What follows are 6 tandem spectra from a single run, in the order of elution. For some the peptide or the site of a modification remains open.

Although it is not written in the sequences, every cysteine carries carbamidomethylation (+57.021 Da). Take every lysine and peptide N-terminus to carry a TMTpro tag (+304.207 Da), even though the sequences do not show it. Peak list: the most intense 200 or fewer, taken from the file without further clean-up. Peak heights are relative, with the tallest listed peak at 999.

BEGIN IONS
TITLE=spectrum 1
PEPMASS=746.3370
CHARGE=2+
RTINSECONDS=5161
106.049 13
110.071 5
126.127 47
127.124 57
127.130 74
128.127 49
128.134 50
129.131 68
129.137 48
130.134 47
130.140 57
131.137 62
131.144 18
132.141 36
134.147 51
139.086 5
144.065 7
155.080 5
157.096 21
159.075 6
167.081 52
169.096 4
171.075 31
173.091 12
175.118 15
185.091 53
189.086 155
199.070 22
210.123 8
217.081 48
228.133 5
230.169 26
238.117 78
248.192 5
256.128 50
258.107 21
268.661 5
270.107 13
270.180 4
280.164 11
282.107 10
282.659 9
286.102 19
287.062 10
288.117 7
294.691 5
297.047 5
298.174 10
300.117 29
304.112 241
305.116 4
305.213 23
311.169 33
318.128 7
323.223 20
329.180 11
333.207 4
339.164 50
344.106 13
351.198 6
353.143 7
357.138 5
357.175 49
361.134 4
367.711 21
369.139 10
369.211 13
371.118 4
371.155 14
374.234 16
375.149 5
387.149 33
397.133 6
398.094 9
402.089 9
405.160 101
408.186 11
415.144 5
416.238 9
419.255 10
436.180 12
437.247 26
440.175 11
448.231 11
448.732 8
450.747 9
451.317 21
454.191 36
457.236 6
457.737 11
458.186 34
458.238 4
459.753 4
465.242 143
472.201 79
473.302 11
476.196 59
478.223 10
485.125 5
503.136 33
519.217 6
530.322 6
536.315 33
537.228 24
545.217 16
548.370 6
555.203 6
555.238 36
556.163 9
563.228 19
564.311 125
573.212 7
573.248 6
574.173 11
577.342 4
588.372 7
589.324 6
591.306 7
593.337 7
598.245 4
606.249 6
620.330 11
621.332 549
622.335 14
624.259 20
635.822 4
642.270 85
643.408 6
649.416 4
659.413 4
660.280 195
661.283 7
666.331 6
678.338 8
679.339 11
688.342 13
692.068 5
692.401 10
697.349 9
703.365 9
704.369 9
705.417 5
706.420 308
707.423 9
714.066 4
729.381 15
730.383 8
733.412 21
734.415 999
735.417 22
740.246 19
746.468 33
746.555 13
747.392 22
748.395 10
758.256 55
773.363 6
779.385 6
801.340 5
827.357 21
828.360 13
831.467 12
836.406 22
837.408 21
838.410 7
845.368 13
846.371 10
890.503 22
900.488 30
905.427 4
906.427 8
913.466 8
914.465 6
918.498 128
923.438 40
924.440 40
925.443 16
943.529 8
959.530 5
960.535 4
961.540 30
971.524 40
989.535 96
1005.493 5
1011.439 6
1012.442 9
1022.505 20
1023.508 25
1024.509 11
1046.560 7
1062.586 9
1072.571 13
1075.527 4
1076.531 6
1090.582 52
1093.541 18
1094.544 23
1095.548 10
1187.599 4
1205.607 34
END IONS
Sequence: CVGLPSATDT(ph)S (prob. 55%); CVGLPSATDTS(ph) (prob. 45%)
Observed mass: 1490.659 Da
Fragment assignments, taking the likeliest candidate: 106.049 (y1); 126.127 (reporter ion); 127.124 (reporter ion); 127.130 (reporter ion); 128.127 (reporter ion); 128.134 (reporter ion); 129.131 (reporter ion); 129.137 (reporter ion); 130.134 (reporter ion); 130.140 (reporter ion); 131.137 (reporter ion); 131.144 (reporter ion); 132.141 (reporter ion); 134.147 (reporter ion); 155.080 (int AT-H2O); 157.096 (int VG); 159.075 (int SA); 167.081 (int PS-H2O); 173.091 (int AT); 185.091 (int PS); 189.086 (y2-H3PO4); 199.070 (int TD-H2O); 217.081 (int TD); 238.117 (int PSA-H2O); 256.128 (int PSA); 270.107 (int ATD-H2O); 270.180 (int VGL); 280.164 (int LPS-H2O); 287.062 (y2); 288.117 (int ATD); 297.047 (int DT(ph)); 298.174 (int LPS); 304.112 (y3-H3PO4); 305.116 (y3-H3PO4 isotope); 305.213 (intact tag); 357.175 (int PSAT); 369.211 (int LPSA); 375.149 (int SATD); 398.094 (int TDT(ph)); 402.089 (y3); 405.160 (y4-H3PO4); 437.247 (a1); 465.242 (b1); 472.201 (int PSATD); 476.196 (y5-H3PO4); 485.125 (y4-H2O); 503.136 (y4); 536.315 (a2); 556.163 (y5-H2O); 563.228 (y6-H3PO4); 564.311 (b2); 574.173 (y5); 593.337 (a3); 621.332 (b3); 622.335 (b3 isotope); 660.280 (y7-H3PO4); 661.283 (y7-H3PO4 isotope); 697.349 (precursor-H3PO4^2+); 706.420 (a4); 707.423 (a4 isotope); 734.415 (b4); 735.417 (b4 isotope); 740.246 (y7-H2O); 758.256 (y7); 773.363 (y8-H3PO4); 831.467 (b5); 890.503 (a6); 900.488 (b6-H2O); 918.498 (b6); 961.540 (a7); 971.524 (b7-H2O); 989.535 (b7); 1062.586 (a8); 1072.571 (b8-H2O); 1090.582 (b8); 1187.599 (b9-H2O); 1205.607 (b9)

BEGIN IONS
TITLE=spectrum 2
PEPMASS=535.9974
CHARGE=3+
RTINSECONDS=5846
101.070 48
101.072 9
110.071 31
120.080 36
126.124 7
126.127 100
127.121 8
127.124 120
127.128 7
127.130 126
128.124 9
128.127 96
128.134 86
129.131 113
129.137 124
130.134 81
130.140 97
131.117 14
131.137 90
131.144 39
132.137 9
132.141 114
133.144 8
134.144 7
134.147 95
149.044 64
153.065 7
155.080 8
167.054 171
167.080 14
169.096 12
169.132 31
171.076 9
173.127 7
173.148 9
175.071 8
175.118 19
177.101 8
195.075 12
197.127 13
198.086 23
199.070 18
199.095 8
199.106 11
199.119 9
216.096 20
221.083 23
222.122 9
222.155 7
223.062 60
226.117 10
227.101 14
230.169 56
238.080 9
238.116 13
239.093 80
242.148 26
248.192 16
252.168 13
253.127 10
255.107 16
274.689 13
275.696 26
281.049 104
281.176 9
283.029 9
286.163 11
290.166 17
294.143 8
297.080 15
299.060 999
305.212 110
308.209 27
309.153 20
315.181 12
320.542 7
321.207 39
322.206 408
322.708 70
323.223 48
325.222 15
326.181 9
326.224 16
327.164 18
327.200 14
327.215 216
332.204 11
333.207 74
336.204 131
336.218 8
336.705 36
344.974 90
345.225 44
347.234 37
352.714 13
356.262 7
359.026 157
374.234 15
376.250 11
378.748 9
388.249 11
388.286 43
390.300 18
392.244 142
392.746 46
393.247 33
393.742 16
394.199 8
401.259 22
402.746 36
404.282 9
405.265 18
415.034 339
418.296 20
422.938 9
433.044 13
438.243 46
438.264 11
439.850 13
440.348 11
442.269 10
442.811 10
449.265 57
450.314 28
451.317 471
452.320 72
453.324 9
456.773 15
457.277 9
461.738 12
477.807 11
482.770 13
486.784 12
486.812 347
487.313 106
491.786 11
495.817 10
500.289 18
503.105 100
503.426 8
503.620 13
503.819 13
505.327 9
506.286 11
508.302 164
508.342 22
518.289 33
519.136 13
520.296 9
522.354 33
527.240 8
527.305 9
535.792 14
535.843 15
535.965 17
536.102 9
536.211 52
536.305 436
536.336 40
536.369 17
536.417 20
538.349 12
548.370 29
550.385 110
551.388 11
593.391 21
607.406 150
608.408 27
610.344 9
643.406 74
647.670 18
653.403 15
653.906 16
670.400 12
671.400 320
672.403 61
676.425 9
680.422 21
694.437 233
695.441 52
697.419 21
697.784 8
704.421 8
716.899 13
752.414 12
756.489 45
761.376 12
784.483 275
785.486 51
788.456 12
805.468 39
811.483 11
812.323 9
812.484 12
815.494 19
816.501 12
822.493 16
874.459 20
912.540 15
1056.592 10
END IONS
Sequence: SPS(-h2o)LLQSGVK (prob. 85%); anything else (prob. 15%)
Explained intensity: 37%
Observed mass: 1604.970 Da
Fragment assignments: 101.070 (immonium Q); 126.124 (reporter ion); 126.127 (reporter ion); 127.121 (reporter ion); 127.124 (reporter ion); 127.128 (reporter ion); 127.130 (reporter ion); 128.124 (reporter ion); 128.127 (reporter ion); 128.134 (reporter ion); 129.131 (reporter ion); 129.137 (reporter ion); 130.134 (reporter ion); 130.140 (reporter ion); 131.137 (reporter ion); 131.144 (reporter ion); 132.137 (reporter ion); 132.141 (reporter ion); 133.144 (reporter ion); 134.144 (reporter ion); 134.147 (reporter ion); 275.696 (y2^2+); 305.212 (intact tag); 392.244 (b1); 393.247 (int PS(-h2o)LL); 402.746 (y5-H2O^2+); 451.317 (y1); 452.320 (y1 isotope); 453.324 (y1 2nd isotope); 550.385 (y2); 551.388 (y2 isotope); 607.406 (y3); 608.408 (y3 isotope); 643.406 (a4); 671.400 (b4); 672.403 (b4 isotope); 676.425 (y4-H2O); 694.437 (y4); 695.441 (y4 isotope); 756.489 (a5); 784.483 (b5); 785.486 (b5 isotope); 805.468 (y5-NH3); 822.493 (y5); 912.540 (b6); 1056.592 (b8)

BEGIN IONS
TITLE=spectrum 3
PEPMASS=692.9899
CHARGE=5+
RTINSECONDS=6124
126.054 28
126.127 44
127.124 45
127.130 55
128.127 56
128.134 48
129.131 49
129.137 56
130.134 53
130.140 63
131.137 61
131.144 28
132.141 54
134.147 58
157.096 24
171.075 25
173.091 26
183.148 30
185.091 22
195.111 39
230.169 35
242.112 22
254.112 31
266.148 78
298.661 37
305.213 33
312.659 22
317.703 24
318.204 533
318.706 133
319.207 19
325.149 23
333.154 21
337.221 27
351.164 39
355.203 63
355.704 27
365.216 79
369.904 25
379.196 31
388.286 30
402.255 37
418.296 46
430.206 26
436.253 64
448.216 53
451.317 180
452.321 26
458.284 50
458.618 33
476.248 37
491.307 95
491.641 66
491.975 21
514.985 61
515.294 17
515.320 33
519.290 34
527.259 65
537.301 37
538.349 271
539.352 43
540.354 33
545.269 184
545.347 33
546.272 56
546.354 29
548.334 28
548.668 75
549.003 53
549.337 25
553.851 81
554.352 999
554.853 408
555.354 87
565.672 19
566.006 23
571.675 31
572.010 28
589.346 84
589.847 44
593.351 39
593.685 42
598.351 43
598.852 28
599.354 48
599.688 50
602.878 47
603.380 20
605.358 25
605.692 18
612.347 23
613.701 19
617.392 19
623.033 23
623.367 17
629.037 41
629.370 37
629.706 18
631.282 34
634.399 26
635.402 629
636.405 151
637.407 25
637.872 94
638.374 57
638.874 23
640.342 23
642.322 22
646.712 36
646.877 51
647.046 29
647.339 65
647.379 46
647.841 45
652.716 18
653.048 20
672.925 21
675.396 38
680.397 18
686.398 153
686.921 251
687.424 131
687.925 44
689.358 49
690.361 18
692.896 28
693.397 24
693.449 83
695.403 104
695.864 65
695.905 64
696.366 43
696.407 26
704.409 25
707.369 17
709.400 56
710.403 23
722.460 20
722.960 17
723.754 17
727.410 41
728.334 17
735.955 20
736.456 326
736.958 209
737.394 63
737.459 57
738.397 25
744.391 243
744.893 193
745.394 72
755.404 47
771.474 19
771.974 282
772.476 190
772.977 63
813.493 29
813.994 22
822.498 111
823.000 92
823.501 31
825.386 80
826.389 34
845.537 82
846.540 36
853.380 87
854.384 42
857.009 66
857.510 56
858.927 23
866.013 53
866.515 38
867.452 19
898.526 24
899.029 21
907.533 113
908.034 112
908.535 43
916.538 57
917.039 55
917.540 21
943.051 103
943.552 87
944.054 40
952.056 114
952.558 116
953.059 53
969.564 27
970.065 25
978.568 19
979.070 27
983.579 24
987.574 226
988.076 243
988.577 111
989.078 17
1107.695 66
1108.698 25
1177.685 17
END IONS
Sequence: LQEKPPAVATSTAAPPPPSS(ph)PLPSK (prob. 85%); LQEKPPAVATSTAAPPPPS(ph)SPLPSK (prob. 15%)
Explained intensity: 71%
Observed mass: 3459.913 Da
Fragment assignments, taking the likeliest candidate: 126.127 (reporter ion); 127.124 (reporter ion); 127.130 (reporter ion); 128.127 (reporter ion); 128.134 (reporter ion); 129.131 (reporter ion); 129.137 (reporter ion); 130.134 (reporter ion); 130.140 (reporter ion); 131.137 (reporter ion); 131.144 (reporter ion); 132.141 (reporter ion); 134.147 (reporter ion); 157.096 (int PS-CO); 173.091 (int AT); 185.091 (int PS); 195.111 (int PP); 266.148 (int PPA); 305.213 (intact tag); 318.204 (y3^2+); 318.706 (y3^2+ isotope); 319.207 (y3^2+ 2nd isotope); 365.216 (int PPAV); 379.196 (int PPPS); 418.296 (b1); 436.253 (int PPAVA); 451.317 (y1); 452.321 (y1 isotope); 476.248 (int PPPPS); 537.301 (int PPAVAT); 538.349 (y2); 539.352 (y2 isotope); 545.347 (b4-H2O^2+); 554.352 (b4^2+); 554.853 (b4^2+ isotope); 555.354 (b4^2+ 2nd isotope); 598.351 (y9-H3PO4^2+); 598.852 (y9-H3PO4^2+ isotope); 602.878 (b5^2+); 603.380 (b5^2+ isotope); 617.392 (y3-H2O); 635.402 (y3); 636.405 (y3 isotope); 637.407 (y3 2nd isotope); 646.877 (y10-H3PO4^2+); 647.339 (y9^2+); 647.379 (y10-H3PO4^2+ isotope); 647.841 (y9^2+ isotope); 675.396 (b3); 686.921 (b7^2+); 687.424 (b7^2+ isotope); 687.925 (b7^2+ 2nd isotope); 695.403 (y11-H3PO4^2+); 695.864 (y10^2+); 695.905 (y11-H3PO4^2+ isotope); 696.366 (y10^2+ isotope); 696.407 (y11-H3PO4^2+ 2nd isotope); 736.456 (b8^2+); 736.958 (b8^2+ isotope); 737.459 (b8^2+ 2nd isotope); 744.391 (y11^2+); 744.893 (y11^2+ isotope); 745.394 (y11^2+ 2nd isotope); 771.974 (b9^2+); 772.476 (b9^2+ isotope); 772.977 (b9^2+ 2nd isotope); 813.493 (b10-H2O^2+); 813.994 (b10-H2O^2+ isotope); 822.498 (b10^2+); 823.000 (b10^2+ isotope); 823.501 (b10^2+ 2nd isotope); 845.537 (y5); 846.540 (y5 isotope); 857.009 (b11-H2O^2+); 857.510 (b11-H2O^2+ isotope); 866.013 (b11^2+); 866.515 (b11^2+ isotope); 907.533 (b12-H2O^2+); 908.034 (b12-H2O^2+ isotope); 908.535 (b12-H2O^2+ 2nd isotope); 916.538 (b12^2+); 917.039 (b12^2+ isotope); 917.540 (b12^2+ 2nd isotope); 943.051 (b13-H2O^2+); 943.552 (b13-H2O^2+ isotope); 944.054 (b13-H2O^2+ 2nd isotope); 952.056 (b13^2+); 952.558 (b13^2+ isotope); 953.059 (b13^2+ 2nd isotope); 978.568 (b14-H2O^2+); 979.070 (b14-NH3^2+); 987.574 (b14^2+); 988.076 (b14^2+ isotope); 988.577 (b14^2+ 2nd isotope); 989.078 (b14^2+ 3rd isotope); 1107.695 (b4); 1108.698 (b4 isotope)

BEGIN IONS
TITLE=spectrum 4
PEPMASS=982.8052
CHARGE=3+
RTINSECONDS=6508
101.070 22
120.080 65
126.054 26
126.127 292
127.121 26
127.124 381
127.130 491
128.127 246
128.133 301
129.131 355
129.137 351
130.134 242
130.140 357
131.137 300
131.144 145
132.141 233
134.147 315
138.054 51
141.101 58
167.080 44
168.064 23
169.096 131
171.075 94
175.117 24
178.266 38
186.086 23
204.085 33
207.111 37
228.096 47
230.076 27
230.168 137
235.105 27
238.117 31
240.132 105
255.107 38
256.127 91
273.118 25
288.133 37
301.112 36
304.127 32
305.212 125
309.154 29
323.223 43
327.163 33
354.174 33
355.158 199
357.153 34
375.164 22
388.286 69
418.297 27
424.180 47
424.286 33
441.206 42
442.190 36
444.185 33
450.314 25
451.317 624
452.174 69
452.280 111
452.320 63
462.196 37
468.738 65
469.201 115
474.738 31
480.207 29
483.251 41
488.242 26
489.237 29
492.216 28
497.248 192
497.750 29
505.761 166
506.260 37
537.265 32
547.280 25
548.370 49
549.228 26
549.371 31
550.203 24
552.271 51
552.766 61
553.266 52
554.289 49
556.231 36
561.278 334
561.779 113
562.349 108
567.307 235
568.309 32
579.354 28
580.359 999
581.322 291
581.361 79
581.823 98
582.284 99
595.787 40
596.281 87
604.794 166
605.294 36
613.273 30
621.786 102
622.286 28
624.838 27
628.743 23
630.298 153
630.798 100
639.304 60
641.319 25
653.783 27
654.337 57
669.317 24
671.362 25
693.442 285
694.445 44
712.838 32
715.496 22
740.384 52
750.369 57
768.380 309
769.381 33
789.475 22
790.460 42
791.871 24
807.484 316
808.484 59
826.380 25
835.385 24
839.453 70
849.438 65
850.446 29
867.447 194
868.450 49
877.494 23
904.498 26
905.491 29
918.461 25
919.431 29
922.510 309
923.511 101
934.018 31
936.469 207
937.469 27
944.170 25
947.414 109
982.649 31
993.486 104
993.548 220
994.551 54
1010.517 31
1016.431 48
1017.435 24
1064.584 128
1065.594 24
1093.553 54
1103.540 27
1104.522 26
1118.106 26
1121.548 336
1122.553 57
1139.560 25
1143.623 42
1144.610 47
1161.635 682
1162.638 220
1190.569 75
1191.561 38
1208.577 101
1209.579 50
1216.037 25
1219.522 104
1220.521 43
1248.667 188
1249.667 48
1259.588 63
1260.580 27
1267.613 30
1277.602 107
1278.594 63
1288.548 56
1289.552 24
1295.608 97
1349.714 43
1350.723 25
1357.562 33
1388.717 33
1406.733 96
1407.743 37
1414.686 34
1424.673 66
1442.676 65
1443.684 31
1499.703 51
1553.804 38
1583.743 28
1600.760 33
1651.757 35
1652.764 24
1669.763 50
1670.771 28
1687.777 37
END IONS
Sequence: FDSNVS(ph)GQSSFGTSPAADNIEK (prob. 98%)
Explained intensity: 73%
Observed mass: 2945.394 Da
Fragment assignments: 101.070 (immonium Q); 120.080 (immonium F); 126.127 (reporter ion); 127.121 (reporter ion); 127.124 (reporter ion); 127.130 (reporter ion); 128.127 (reporter ion); 128.133 (reporter ion); 129.131 (reporter ion); 129.137 (reporter ion); 130.134 (reporter ion); 130.140 (reporter ion); 131.137 (reporter ion); 131.144 (reporter ion); 132.141 (reporter ion); 134.147 (reporter ion); 141.101 (int PA-CO); 169.096 (int PA); 186.086 (int GQ); 207.111 (int SF-CO); 230.076 (int DN); 235.105 (int SF); 238.117 (int SPA-H2O); 240.132 (int PAA); 255.107 (int GQS-H2O); 256.127 (int SPA); 273.118 (int GQS); 301.112 (int ADN); 305.212 (intact tag); 327.163 (int SPAA); 355.158 (int PAAD); 424.286 (a1); 451.317 (y1); 452.280 (b1); 452.320 (y1 isotope); 469.201 (int PAADN); 562.349 (y2-H2O); 567.307 (b2); 568.309 (b2 isotope); 580.359 (y2); 581.322 (y8^2+); 581.361 (y2 isotope); 581.823 (y8^2+ isotope); 582.284 (int PAADNI); 624.838 (y9^2+); 654.337 (b3); 693.442 (y3); 694.445 (y3 isotope); 740.384 (a4); 750.369 (b4-H2O); 768.380 (b4); 769.381 (b4 isotope); 789.475 (y4-H2O); 790.460 (y4-NH3); 807.484 (y4); 808.484 (y4 isotope); 839.453 (a5); 849.438 (b5-H2O); 850.446 (b5-H2O isotope); 867.447 (b5); 868.450 (b5 isotope); 904.498 (y5-H2O); 905.491 (y5-NH3); 922.510 (y5); 923.511 (y5 isotope); 936.469 (b6-H3PO4); 937.469 (b6-H3PO4 isotope); 993.486 (b7-H3PO4); 993.548 (y6); 994.551 (y6 isotope); 1016.431 (b6-H2O); 1017.435 (b6-H2O isotope); 1064.584 (y7); 1065.594 (y7 isotope); 1121.548 (b8-H3PO4); 1122.553 (b8-H3PO4 isotope); 1143.623 (y8-H2O); 1144.610 (y8-NH3); 1161.635 (y8); 1162.638 (y8 isotope); 1208.577 (b9-H3PO4); 1209.579 (b9-H3PO4 isotope); 1219.522 (b8); 1220.521 (b8 isotope); 1248.667 (y9); 1249.667 (y9 isotope); 1288.548 (b9-H2O); 1289.552 (b9-H2O isotope); 1295.608 (b10-H3PO4); 1349.714 (y10); 1350.723 (y10 isotope); 1388.717 (y11-H2O); 1406.733 (y11); 1407.743 (y11 isotope); 1442.676 (b11-H3PO4); 1443.684 (b11-H3PO4 isotope); 1499.703 (b12-H3PO4); 1553.804 (y12); 1600.760 (b13-H3PO4); 1687.777 (b14-H3PO4)

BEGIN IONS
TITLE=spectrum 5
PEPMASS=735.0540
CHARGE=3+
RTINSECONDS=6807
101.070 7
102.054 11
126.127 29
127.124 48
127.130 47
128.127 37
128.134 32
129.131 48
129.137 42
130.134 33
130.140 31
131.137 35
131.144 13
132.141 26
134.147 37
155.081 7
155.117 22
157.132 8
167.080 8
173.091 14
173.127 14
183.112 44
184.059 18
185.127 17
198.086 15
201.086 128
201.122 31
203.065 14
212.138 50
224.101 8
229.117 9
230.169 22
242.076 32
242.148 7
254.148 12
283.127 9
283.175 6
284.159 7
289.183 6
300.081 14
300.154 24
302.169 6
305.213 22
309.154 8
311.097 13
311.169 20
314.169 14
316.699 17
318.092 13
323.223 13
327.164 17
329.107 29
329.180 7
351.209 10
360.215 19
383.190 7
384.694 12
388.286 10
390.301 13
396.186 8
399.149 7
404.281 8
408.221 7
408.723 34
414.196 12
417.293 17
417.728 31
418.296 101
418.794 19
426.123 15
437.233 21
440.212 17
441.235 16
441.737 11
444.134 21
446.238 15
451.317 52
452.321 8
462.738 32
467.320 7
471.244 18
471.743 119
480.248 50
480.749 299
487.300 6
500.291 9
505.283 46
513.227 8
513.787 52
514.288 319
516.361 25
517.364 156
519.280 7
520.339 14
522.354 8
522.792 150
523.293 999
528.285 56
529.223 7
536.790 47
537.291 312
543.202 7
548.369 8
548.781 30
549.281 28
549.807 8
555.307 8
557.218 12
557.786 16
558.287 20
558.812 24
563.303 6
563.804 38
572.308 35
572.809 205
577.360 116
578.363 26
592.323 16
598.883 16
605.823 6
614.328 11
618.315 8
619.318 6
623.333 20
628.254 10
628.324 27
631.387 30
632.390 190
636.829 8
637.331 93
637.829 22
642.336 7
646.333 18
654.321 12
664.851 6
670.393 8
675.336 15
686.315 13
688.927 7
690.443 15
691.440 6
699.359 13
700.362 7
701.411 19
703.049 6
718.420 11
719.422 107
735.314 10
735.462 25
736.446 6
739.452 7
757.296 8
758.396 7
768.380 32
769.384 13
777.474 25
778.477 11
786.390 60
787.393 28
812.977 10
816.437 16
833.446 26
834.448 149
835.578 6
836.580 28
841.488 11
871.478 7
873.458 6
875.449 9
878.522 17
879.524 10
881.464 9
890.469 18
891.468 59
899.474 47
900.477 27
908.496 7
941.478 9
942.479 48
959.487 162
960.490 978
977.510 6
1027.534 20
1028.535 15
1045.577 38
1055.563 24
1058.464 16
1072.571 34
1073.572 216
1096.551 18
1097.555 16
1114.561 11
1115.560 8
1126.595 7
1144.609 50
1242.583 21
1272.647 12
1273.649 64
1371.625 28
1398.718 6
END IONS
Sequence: SYSGSIQSLTSIGS(ph)K (prob. 98%)
Explained intensity: 18%
Observed mass: 2202.140 Da
Fragment assignments: 101.070 (immonium Q); 126.127 (reporter ion); 127.124 (reporter ion); 127.130 (reporter ion); 128.127 (reporter ion); 128.134 (reporter ion); 129.131 (reporter ion); 129.137 (reporter ion); 130.134 (reporter ion); 130.140 (reporter ion); 131.137 (reporter ion); 131.144 (reporter ion); 132.141 (reporter ion); 134.147 (reporter ion); 289.183 (y3-H3PO4^2+); 305.213 (intact tag); 451.317 (y1); 452.321 (y1 isotope); 520.339 (y2-H3PO4); 537.291 (b2-H2O); 555.307 (b2); 577.360 (y3-H3PO4); 578.363 (y3-H3PO4 isotope); 618.315 (y2); 619.318 (y2 isotope); 642.336 (b3); 675.336 (y3); 690.443 (y4-H3PO4); 691.440 (y4-H3PO4 isotope); 699.359 (b4); 700.362 (b4 isotope); 758.396 (a5); 768.380 (b5-H2O); 769.384 (b5-H2O isotope); 777.474 (y5-H3PO4); 778.477 (y5-H3PO4 isotope); 786.390 (b5); 787.393 (b5 isotope); 871.478 (a6); 875.449 (y5); 878.522 (y6-H3PO4); 879.524 (y6-H3PO4 isotope); 881.464 (b6-H2O); 899.474 (b6); 900.477 (b6 isotope); 1027.534 (b7); 1028.535 (b7 isotope); 1096.551 (b8-H2O); 1097.555 (b8-H2O isotope); 1114.561 (b8); 1115.560 (b8 isotope)

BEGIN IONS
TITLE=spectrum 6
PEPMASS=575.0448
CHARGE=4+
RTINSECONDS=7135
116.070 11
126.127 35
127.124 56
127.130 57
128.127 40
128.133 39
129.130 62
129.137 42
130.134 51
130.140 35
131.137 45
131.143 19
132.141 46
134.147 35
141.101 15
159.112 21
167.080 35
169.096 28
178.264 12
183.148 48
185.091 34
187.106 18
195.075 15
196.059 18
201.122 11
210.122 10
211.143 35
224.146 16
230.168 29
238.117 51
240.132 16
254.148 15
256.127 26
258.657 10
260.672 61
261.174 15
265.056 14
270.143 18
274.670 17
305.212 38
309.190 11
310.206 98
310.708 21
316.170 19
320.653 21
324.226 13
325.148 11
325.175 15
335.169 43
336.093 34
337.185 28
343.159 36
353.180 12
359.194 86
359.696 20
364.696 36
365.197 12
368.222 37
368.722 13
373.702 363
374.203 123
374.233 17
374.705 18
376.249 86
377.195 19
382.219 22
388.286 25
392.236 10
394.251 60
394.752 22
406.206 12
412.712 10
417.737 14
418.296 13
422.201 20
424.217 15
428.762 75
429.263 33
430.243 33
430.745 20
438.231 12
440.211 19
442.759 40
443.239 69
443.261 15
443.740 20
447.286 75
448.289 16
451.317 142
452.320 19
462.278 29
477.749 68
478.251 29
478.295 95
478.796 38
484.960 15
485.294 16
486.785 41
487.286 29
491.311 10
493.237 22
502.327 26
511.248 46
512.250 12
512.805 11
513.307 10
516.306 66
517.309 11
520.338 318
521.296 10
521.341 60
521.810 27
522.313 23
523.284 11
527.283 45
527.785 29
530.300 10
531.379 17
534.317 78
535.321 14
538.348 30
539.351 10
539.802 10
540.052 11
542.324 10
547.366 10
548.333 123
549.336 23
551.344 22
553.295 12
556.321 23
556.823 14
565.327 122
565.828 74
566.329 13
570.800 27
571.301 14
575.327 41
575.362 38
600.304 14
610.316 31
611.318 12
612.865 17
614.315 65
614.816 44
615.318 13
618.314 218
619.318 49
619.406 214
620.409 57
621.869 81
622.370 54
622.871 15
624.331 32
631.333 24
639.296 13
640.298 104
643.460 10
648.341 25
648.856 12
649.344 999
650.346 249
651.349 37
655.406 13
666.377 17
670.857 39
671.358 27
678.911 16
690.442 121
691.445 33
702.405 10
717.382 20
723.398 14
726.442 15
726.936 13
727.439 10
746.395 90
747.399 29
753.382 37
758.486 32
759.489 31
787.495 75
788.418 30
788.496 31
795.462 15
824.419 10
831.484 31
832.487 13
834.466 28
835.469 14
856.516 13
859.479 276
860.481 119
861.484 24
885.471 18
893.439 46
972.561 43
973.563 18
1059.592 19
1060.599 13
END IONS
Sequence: AASDPLLSSVS(ph)PAVS(ph)K (prob. 98%)
Explained intensity: 62%
Observed mass: 2296.150 Da
Fragment assignments: 126.127 (reporter ion); 127.124 (reporter ion); 127.130 (reporter ion); 128.127 (reporter ion); 128.133 (reporter ion); 129.130 (reporter ion); 129.137 (reporter ion); 130.134 (reporter ion); 130.140 (reporter ion); 131.137 (reporter ion); 131.143 (reporter ion); 132.141 (reporter ion); 134.147 (reporter ion); 141.101 (int PA-CO); 159.112 (int SV-CO); 169.096 (int PA); 183.148 (int PL-CO); 187.106 (int SV); 201.122 (int LS); 211.143 (int PL); 260.672 (y2-H3PO4^2+); 261.174 (y2-H3PO4^2+ isotope); 265.056 (int S(ph)P); 305.212 (intact tag); 310.206 (y3-H3PO4^2+); 310.708 (y3-H3PO4^2+ isotope); 324.226 (int PLL); 336.093 (int S(ph)PA); 359.194 (y3^2+); 359.696 (y3^2+ isotope); 376.249 (b1); 394.251 (y5-H3PO4^2+); 394.752 (y5-H3PO4^2+ isotope); 443.239 (y5^2+); 443.740 (y5^2+ isotope); 447.286 (b2); 448.289 (b2 isotope); 451.317 (y1); 452.320 (y1 isotope); 477.749 (y6-H3PO4^2+); 478.251 (y6-H3PO4^2+ isotope); 516.306 (b3-H2O); 517.309 (b3-H2O isotope); 520.338 (y2-H3PO4); 521.341 (y2-H3PO4 isotope); 527.283 (y7-H3PO4^2+); 527.785 (y7-H3PO4^2+ isotope); 534.317 (b3); 535.321 (b3 isotope); 570.800 (y8-H3PO4^2+); 571.301 (y8-H3PO4^2+ isotope); 600.304 (y2-H2O); 614.315 (y9-H3PO4^2+); 614.816 (y9-H3PO4^2+ isotope); 615.318 (y9-H3PO4^2+ 2nd isotope); 618.314 (y2); 619.318 (y2 isotope); 619.406 (y3-H3PO4); 620.409 (y3-H3PO4 isotope); 631.333 (b4-H2O); 649.344 (b4); 650.346 (b4 isotope); 651.349 (b4 2nd isotope); 670.857 (y10-H3PO4^2+); 671.358 (y10-H3PO4^2+ isotope); 690.442 (y4-H3PO4); 691.445 (y4-H3PO4 isotope); 717.382 (y3); 746.395 (b5); 747.399 (b5 isotope); 787.495 (y5-H3PO4); 788.418 (y4); 788.496 (y5-H3PO4 isotope); 831.484 (a6); 832.487 (a6 isotope); 859.479 (b6); 860.481 (b6 isotope); 861.484 (b6 2nd isotope); 885.471 (y5); 972.561 (b7); 973.563 (b7 isotope); 1059.592 (b8); 1060.599 (b8 isotope)

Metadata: Phosphoproteomics runs (pSer/pThr/pTyr) of TMT-labelled multiplexed samples, acquired in several TMT batches, each fractionated before LC-MS. The sample: fraction: 6. The peptides result from digestion with trypsin. These are HCD spectra.